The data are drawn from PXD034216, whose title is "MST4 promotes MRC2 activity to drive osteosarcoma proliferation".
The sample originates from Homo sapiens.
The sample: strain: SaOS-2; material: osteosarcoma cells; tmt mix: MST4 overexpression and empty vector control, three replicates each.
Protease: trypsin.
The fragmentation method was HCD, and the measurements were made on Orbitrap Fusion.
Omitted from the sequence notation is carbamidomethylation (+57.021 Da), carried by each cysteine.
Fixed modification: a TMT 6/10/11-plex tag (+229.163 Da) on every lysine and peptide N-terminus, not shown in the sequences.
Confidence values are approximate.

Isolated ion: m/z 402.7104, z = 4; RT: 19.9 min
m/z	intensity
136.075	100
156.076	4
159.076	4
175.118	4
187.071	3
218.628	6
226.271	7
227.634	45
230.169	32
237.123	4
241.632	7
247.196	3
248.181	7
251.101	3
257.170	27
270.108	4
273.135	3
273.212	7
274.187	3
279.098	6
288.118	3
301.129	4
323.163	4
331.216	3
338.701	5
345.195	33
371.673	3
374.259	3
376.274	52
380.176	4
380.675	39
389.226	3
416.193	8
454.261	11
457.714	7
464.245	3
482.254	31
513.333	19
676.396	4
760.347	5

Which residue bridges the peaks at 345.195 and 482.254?
The residue mass of histidine (H) is 137.059, which matches the gap of 137.059.

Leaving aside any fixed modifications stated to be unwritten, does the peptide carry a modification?
Modifications to report: none.

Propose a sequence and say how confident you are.
DHYDATYHK 0.99

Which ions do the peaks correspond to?
376.274 is y_1, 513.333 is y_2, 257.170 is y_2(2+), 676.396 is y_3, 338.701 is y_3(2+), 389.226 is y_4(2+), 345.195 is b_1, 482.254 is b_2, 241.632 is b_2(2+), 323.163 is b_3(2+), 760.347 is b_4, 380.675 is b_4(2+), 416.193 is b_5(2+), 464.245 is b_2-H2O, 371.673 is b_4-H2O(2+), 457.714 is b_6-H2O(2+), 454.261 is a_2, 159.076 is DA-CO internal, 187.071 is DA internal, 251.101 is YD-CO internal, 270.108 is DAT-H2O internal, 273.135 is HY-CO internal, 279.098 is YD internal, 288.118 is DAT internal, 301.129 is HY internal, 136.075 is Imm-Y, 230.169 is tag ion

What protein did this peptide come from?
Isoform Alpha-6X1A of Integrin alpha-6 (ITGA6, P23229-2), residues 1048 to 1056 (shared; other genes: 2).

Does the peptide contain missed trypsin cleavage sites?
No site was missed.